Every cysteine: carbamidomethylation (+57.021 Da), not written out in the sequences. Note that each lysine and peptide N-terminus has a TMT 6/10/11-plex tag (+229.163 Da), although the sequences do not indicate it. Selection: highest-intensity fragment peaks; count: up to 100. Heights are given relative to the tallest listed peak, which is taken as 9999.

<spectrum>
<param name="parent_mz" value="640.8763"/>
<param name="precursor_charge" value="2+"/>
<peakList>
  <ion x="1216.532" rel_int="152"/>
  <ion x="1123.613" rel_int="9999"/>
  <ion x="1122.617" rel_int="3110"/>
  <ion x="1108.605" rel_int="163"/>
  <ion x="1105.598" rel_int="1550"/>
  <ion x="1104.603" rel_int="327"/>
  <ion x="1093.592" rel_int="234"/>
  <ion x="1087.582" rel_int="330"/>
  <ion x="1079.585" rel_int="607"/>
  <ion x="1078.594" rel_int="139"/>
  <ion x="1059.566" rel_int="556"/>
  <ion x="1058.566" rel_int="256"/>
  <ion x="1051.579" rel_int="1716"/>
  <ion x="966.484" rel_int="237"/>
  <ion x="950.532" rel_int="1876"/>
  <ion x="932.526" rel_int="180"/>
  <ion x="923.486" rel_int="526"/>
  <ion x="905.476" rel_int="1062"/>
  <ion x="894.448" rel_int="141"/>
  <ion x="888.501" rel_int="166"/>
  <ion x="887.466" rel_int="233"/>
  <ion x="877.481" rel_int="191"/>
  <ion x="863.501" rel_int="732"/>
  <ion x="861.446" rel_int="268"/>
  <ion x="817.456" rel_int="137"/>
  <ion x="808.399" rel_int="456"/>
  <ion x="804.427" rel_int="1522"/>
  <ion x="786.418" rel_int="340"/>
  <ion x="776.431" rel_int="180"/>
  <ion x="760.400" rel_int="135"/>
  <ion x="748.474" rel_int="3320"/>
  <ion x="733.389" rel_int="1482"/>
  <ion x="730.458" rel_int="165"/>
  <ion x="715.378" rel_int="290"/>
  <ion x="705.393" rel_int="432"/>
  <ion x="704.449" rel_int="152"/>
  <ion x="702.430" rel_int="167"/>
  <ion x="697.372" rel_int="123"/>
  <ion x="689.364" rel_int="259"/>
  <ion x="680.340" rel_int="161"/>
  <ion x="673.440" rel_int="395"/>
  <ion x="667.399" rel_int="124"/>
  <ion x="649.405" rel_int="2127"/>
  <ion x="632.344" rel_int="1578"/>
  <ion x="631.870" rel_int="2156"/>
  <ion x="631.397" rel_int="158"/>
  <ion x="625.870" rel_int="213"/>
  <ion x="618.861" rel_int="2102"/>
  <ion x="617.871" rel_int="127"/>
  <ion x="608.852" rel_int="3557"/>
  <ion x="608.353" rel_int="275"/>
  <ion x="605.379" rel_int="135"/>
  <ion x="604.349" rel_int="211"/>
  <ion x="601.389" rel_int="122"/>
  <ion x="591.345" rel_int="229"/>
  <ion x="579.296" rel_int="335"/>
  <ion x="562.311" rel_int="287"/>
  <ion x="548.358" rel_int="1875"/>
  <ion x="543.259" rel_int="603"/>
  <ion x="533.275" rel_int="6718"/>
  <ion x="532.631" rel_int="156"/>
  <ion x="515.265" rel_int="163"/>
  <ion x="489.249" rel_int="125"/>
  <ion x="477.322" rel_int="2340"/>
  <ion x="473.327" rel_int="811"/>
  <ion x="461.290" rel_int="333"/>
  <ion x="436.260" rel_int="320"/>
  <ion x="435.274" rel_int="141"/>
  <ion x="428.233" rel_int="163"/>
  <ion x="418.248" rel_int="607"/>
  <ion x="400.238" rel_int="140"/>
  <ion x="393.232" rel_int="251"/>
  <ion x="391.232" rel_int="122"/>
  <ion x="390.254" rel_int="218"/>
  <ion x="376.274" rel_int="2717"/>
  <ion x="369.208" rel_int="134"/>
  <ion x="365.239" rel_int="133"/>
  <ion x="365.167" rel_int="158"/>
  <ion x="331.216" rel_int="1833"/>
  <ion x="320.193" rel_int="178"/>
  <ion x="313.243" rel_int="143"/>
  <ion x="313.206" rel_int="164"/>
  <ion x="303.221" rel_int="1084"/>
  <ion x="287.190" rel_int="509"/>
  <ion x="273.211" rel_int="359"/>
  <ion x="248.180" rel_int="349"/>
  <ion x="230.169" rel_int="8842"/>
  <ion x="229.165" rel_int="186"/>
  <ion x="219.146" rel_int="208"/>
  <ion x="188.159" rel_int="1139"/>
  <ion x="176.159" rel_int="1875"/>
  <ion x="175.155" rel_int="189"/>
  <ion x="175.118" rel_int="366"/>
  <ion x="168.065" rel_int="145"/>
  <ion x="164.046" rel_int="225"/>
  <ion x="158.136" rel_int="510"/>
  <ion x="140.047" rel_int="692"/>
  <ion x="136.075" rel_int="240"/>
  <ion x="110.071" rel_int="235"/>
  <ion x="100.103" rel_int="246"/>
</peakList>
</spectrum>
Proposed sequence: TSDVTATK
Match confidence: very high
Monoisotopic mass: 1279.7389 Da | Bonds covered: 7 of 7 | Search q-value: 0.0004 | Observed mass: 1279.738 Da | Residues the ladder does not order: none
Marked peaks:
- 230.169: tag ion
- 303.221: a1
- 331.216: b1
- 376.274: y1
- 390.254: a2
- 400.238: b2-H2O
- 418.248: b2
- 477.322: y2
- 515.265: b3-H2O
- 533.275: b3
- 548.358: y3
- 604.349: a4
- 631.397: y4-H2O
- 631.870: parent-H2O(2+)
- 632.344: b4
- 649.405: y4
- 705.393: a5
- 715.378: b5-H2O
- 730.458: y5-H2O
- 733.389: b5
- 748.474: y5
- 776.431: a6
- 786.418: b6-H2O
- 804.427: b6
- 863.501: y6
- 877.481: a7
- 887.466: b7-H2O
- 905.476: b7
- 932.526: y7-H2O
- 950.532: y7

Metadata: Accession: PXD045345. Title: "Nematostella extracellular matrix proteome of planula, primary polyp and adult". The analysed material came from Nematostella vectensis. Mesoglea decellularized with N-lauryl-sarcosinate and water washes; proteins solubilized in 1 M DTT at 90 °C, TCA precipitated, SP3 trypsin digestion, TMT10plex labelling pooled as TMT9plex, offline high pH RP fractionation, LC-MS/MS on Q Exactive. The sample: material: decellularized mesoglea (extracellular matrix). Digestion was done with trypsin. Analysis was carried out on Q Exactive.